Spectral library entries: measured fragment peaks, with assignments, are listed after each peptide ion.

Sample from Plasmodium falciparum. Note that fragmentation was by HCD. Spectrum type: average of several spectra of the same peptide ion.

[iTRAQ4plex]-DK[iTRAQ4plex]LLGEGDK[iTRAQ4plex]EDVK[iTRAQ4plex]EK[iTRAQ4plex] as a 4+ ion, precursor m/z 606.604
<peaks>
1) 145.108;32 <tag ion>
2) 175.119;24
3) 188.150;20
4) 228.181;18
5) 260.136;33 <b1>
6) 266.670;22 <b2²⁺>
7) 272.135;47
8) 289.162;45
9) 291.215;100 <y1>
10) 301.198;22
11) 309.214;51
12) 323.212;40 <b3²⁺>
13) 346.729;29 <y3²⁺>
14) 365.758;35
15) 379.754;27 <b4²⁺>
16) 385.699;15
17) 388.231;18 <int(DK[iTRAQ4plex])>
18) 395.264;94
19) 396.265;999 <y4²⁺>
20) 399.697;16
21) 402.246;42 <y2-H2O>
22) 420.257;41 <y2>
23) 430.241;15
24) 436.268;24
25) 436.601;114 <y7³⁺>
26) 453.778;24 <y5²⁺>
27) 472.787;30 <b6²⁺>
28) 493.950;102 <y9³⁺>
29) 507.750;27
30) 508.253;40
31) 517.275;65 <int(DK[iTRAQ4plex]E)>
32) 532.335;21 <b2>
33) 541.325;23
34) 541.571;53
35) 541.822;159 <y14⁴⁺>
36) 542.073;166 <y14⁴⁺ 13C>
37) 544.629;17
38) 544.966;82 <b11³⁺>
39) 550.315;35
40) 551.258;41
41) 558.811;39 <b8²⁺>
42) 560.279;144
43) 569.280;22
44) 570.829;15
45) 582.349;37
46) 586.632;33
47) 592.000;37
48) 592.979;15
49) 593.667;19 <y12³⁺>
50) 601.281;14
51) 601.850;31
52) 602.102;88 <precursor-H2O⁴⁺>
53) 602.354;93 <precursor-NH3⁴⁺>
54) 617.291;17
55) 630.783;25
56) 635.292;21
57) 643.317;51
58) 645.417;44 <b3>
59) 647.421;83
60) 654.399;74 <y7²⁺>
61) 661.328;63
62) 666.284;15
63) 668.348;22
64) 668.722;21 <b13³⁺>
65) 674.060;31
66) 687.380;41
67) 689.324;24
68) 692.455;24 <y3>
69) 711.739;21 <b14³⁺>
70) 721.758;15
71) 722.094;35 <y14³⁺>
72) 740.419;27 <y9²⁺>
73) 754.433;19
74) 758.502;16 <b4>
75) 759.437;17 <b10²⁺>
76) 759.769;27
77) 760.770;194
78) 766.345;16
79) 783.375;36
80) 791.525;45 <y4>
81) 815.941;40
82) 816.445;56
83) 816.944;361 <b11²⁺>
84) 832.953;17
85) 833.456;67 <y11²⁺>
86) 875.387;15
87) 890.497;16
88) 896.458;19
89) 909.368;81
90) 944.567;22 <b6>
91) 1022.453;29
92) 1116.617;17 <b8>
</peaks>
Estimated probability: 99%

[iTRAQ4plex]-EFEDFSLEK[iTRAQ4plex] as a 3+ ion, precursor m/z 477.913
<peaks>
1) 110.072;48
2) 129.103;20
3) 130.051;15
4) 136.076;47
5) 145.109;259 <tag ion>
6) 155.118;21
7) 172.077;15
8) 173.129;264 <int(SL-CO)>
9) 175.120;21
10) 189.103;13
11) 201.124;50 <int(SL)>
12) 207.114;16 <int(FS-CO)>
13) 215.140;52 <int(LE-CO)>
14) 217.098;33 <int(FS-H2O)>
15) 227.067;13
16) 228.183;58
17) 230.199;13
18) 235.109;43 <int(FS)>
19) 243.135;22 <int(LE)>
20) 246.158;170 <a1>
21) 246.194;53
22) 249.124;13
23) 267.176;20 <y3²⁺>
24) 272.149;11
25) 274.153;439 <b1>
26) 289.212;31
27) 291.216;999 <y1>
28) 301.201;27
29) 328.131;12
30) 332.126;15
31) 392.148;11 <int(FED)>
32) 393.228;28 <a2>
33) 400.245;20
34) 402.249;449 <y2-H2O>
35) 404.301;17
36) 405.262;75
37) 418.256;30
38) 420.260;679 <y2>
39) 421.223;159 <b2>
40) 430.244;11
41) 483.741;13
42) 497.323;17
43) 522.271;60 <a3>
44) 531.341;11
45) 532.253;11 <b3-H2O>
46) 533.345;229 <y3>
47) 548.262;11
48) 550.266;242 <b3>
49) 567.292;17
50) 593.307;11
51) 602.367;18 <y4-H2O>
52) 620.377;111 <y4>
53) 647.283;49 <b4-H2O>
54) 663.290;32
55) 665.294;711 <b4>
56) 784.368;38 <a5>
57) 812.363;56 <b5>
58) 881.384;69 <b6-H2O>
59) 899.395;18 <b6>
</peaks>
Estimated probability: 99%

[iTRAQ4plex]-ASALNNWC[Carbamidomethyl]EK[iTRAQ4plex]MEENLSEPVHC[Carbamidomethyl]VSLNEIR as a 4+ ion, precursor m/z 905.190
<peaks>
1) 130.065;88
2) 136.076;124
3) 141.066;101
4) 145.109;136 <tag ion>
5) 167.082;221
6) 169.133;67
7) 175.119;251 <y1>
8) 181.061;98
9) 187.144;85
10) 195.077;100
11) 197.129;338
12) 198.088;117
13) 199.181;94
14) 212.066;88
15) 212.102;83
16) 215.084;71
17) 215.139;108
18) 225.124;215
19) 226.119;249
20) 240.134;410
21) 243.080;105
22) 243.133;142
23) 258.145;124
24) 263.085;152
25) 288.145;85
26) 288.203;368 <y2>
27) 291.079;79
28) 291.215;683
29) 298.098;100
30) 303.178;127 <b2>
31) 306.109;103
32) 339.202;109
33) 343.108;104
34) 354.166;100
35) 356.204;85 <b3-H2O>
36) 371.228;154
37) 374.215;251 <b3>
38) 388.267;131
39) 404.299;596
40) 405.257;80
41) 408.134;81
42) 419.138;90
43) 436.229;72
44) 454.140;125
45) 459.305;106 <a4>
46) 487.299;189 <b4>
47) 488.159;277
48) 513.352;288
49) 515.330;166
50) 531.290;98 <y4>
51) 533.342;238
52) 541.322;83
53) 549.836;457
54) 556.357;199
55) 559.197;106
56) 564.285;960 <y9²⁺>
57) 579.170;87
58) 598.266;224
59) 601.343;339 <b5>
60) 618.811;75
61) 619.859;265
62) 630.359;110
63) 644.373;140 <y5>
64) 647.385;999
65) 657.454;537
66) 662.329;741 <int(EK[iTRAQ4plex]ME)>
67) 662.846;199
68) 677.874;77
69) 696.266;371
70) 713.292;263
71) 715.387;263 <b6>
72) 717.870;72
73) 731.404;495 <y6>
74) 731.874;151 <b10²⁺>
75) 755.953;210
76) 760.469;620
77) 768.946;120
78) 777.455;313
79) 791.439;128
80) 797.391;96 <b11²⁺>
81) 830.474;450 <y7>
82) 853.404;67 <b12-NH3²⁺>
83) 861.911;78 <b12²⁺>
84) 862.415;128 <b12²⁺ 13C>
85) 873.554;400
86) 889.450;93
87) 890.505;69
88) 897.460;102
89) 900.939;88 <precursor-NH3⁴⁺>
90) 901.186;91 <precursor-NH3⁴⁺ 13C>
91) 901.469;95 <b7>
92) 921.372;98
93) 926.429;95 <b13²⁺>
94) 936.518;93
95) 958.020;103
96) 983.452;159 <b14²⁺>
97) 990.504;534 <y8>
98) 994.030;89
99) 1016.038;78
100) 1098.666;410
</peaks>
Estimated probability: 99%

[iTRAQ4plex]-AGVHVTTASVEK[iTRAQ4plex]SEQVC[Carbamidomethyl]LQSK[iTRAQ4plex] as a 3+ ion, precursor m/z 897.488
<peaks>
1) 110.071;58 <immonium H>
2) 145.108;108 <tag ion>
3) 173.520;68
4) 175.119;79
5) 198.107;29
6) 209.140;28
7) 216.148;33 <b1>
8) 228.182;35
9) 235.119;34
10) 237.135;31
11) 263.115;39
12) 273.167;34 <b2>
13) 291.215;214 <y1>
14) 334.152;34
15) 344.243;111 <a3>
16) 348.237;445
17) 372.237;196 <b3>
18) 378.248;131 <y2>
19) 445.253;49
20) 449.179;73
21) 466.289;123
22) 481.302;56 <a4>
23) 503.793;29
24) 506.311;45 <y3>
25) 509.296;246 <b4>
26) 517.276;28
27) 520.216;45
28) 523.245;28
29) 545.271;68
30) 562.347;33
31) 577.239;61
32) 577.371;254
33) 579.375;999
34) 608.365;105 <b5>
35) 619.355;71
36) 632.303;38
37) 643.255;28
38) 671.851;108
39) 672.352;116
40) 680.321;29
41) 695.839;172
42) 723.380;100
43) 734.922;37 <b12²⁺>
44) 735.463;46
45) 737.922;60
46) 747.916;57 <y10²⁺>
47) 760.898;48
48) 773.928;29
49) 779.420;75 <y5>
50) 780.437;34
51) 787.410;166
52) 812.437;36 <y11²⁺>
53) 824.945;41
54) 834.417;68
55) 838.450;37
56) 842.956;43 <b14²⁺>
57) 843.459;49 <b14²⁺ 13C>
58) 861.970;30 <y12²⁺>
59) 866.987;32
60) 873.998;30
61) 874.482;48
62) 878.491;46 <y6>
63) 879.488;60
64) 880.415;78
65) 883.002;37
66) 887.992;195
67) 888.491;288
68) 890.470;86
69) 891.489;96 <precursor-H2O³⁺>
70) 903.520;99
71) 905.987;47
72) 906.989;85 <b15²⁺>
73) 907.982;38
74) 941.004;40 <y14²⁺>
75) 957.027;30
76) 966.335;28
77) 984.928;28
78) 991.522;40 <y15²⁺>
79) 1005.507;32
80) 1006.579;129
81) 1041.552;38
82) 1042.049;223 <y16²⁺>
83) 1058.531;101
84) 1074.544;29
85) 1091.585;92 <y17²⁺>
86) 1159.129;29
87) 1160.113;62 <y18²⁺>
88) 1160.619;103 <y18²⁺ 13C>
89) 1174.637;56
90) 1176.634;28
91) 1198.595;37
92) 1210.141;28
93) 1222.631;41 <y9>
94) 1238.174;37 <y20²⁺>
95) 1238.656;33 <y20²⁺ 13C>
96) 1273.681;86
97) 1349.671;53
98) 1392.673;28
99) 1445.751;190
100) 1648.875;67
</peaks>
Estimated probability: 99%

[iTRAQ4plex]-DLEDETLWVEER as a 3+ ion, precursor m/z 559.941
<peaks>
1) 110.072;122
2) 127.087;46
3) 129.067;26
4) 129.103;160
5) 130.050;34
6) 130.066;122
7) 132.081;137
8) 136.076;202
9) 141.103;71
10) 143.119;85
11) 145.109;192 <tag ion>
12) 158.093;160 <y1-NH3>
13) 159.092;999 <immonium W>
14) 160.076;25
15) 167.082;43
16) 169.135;30
17) 170.061;157
18) 173.129;39
19) 175.120;567 <y1>
20) 183.114;43
21) 185.093;34
22) 187.087;93
23) 187.145;81 <int(TL-CO)>
24) 188.151;76
25) 195.077;40
26) 197.130;47 <int(TL-H2O)>
27) 199.072;20
28) 199.182;31
29) 200.141;22
30) 201.124;103 <int(VE-CO)>
31) 213.088;72 <int(ET-H2O)>
32) 213.139;29
33) 215.140;55 <int(TL)>
34) 217.083;26 <int(ED-CO)>
35) 226.120;51
36) 227.104;40
37) 228.136;32
38) 228.183;61
39) 229.119;84 <int(VE)>
40) 231.098;33 <int(ET)>
41) 241.083;45 <int(EE-H2O)>
42) 241.134;107
43) 243.135;33 <int(LE)>
44) 244.129;29
45) 245.078;47 <int(ED)>
46) 258.161;171
47) 259.094;41 <int(EE)>
48) 260.137;380 <b1>
49) 269.126;101
50) 272.177;44 <int(LW-CO)>
51) 286.155;88 <y2-H2O>
52) 287.136;95 <y2-NH3>
53) 291.216;591
54) 300.172;52 <int(LW)>
55) 304.163;556 <y2>
56) 328.115;29
57) 345.227;94 <a2>
58) 351.168;79 <y5-NH3²⁺>
59) 355.162;28
60) 373.222;211 <b2>
61) 387.238;126
62) 388.270;52
63) 398.169;100
64) 402.248;53
65) 404.301;203
66) 415.196;112 <y3-H2O>
67) 416.176;44 <y3-NH3>
68) 420.259;53
69) 433.206;332 <y3>
70) 457.736;28
71) 474.271;88 <a3>
72) 503.267;88
73) 515.247;34 <y4-NH3>
74) 519.292;33
75) 532.275;632 <y4>
76) 599.283;61 <b4-H2O>
77) 616.293;31
78) 617.293;777 <b4>
79) 701.329;37 <y5-NH3>
80) 718.355;709 <y5>
81) 728.328;22 <b5-H2O>
82) 746.337;302 <b5>
83) 803.354;46
84) 829.374;337 <b6-H2O>
85) 831.446;80 <y6>
86) 847.384;125 <b6>
87) 942.461;31 <b7-H2O>
88) 960.472;36 <b7>
</peaks>
Estimated probability: 99%